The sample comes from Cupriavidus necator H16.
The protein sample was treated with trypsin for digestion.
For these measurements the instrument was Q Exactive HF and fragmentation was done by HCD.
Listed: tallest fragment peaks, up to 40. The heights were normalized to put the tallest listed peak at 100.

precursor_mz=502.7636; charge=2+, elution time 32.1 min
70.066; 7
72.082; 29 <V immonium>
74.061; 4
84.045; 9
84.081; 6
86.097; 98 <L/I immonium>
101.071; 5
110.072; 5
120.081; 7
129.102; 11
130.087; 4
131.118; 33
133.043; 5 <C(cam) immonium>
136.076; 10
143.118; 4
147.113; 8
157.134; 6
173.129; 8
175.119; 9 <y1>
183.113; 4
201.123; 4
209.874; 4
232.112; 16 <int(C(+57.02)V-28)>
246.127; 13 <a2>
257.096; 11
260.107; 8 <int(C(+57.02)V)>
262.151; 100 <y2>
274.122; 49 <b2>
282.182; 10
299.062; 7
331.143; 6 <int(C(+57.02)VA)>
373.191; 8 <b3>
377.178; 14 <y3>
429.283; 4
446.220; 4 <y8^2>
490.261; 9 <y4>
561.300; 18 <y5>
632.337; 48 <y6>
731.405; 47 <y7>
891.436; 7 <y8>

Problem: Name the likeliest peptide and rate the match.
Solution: IC(+57.02)VAALN(+0.98)SR (high, 99%)

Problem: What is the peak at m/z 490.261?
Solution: At m/z 490.261 the ion is y4, which denotes the last 4 residues (LNSR), charge 1+.

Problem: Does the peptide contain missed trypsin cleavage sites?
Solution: No, none.

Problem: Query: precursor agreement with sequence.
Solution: Theoretical m/z 502.7633; mass error +0.6 ppm.

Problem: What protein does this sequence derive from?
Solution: Aminotransferase (tyrB1, Q0KCH9), residues 377 to 385.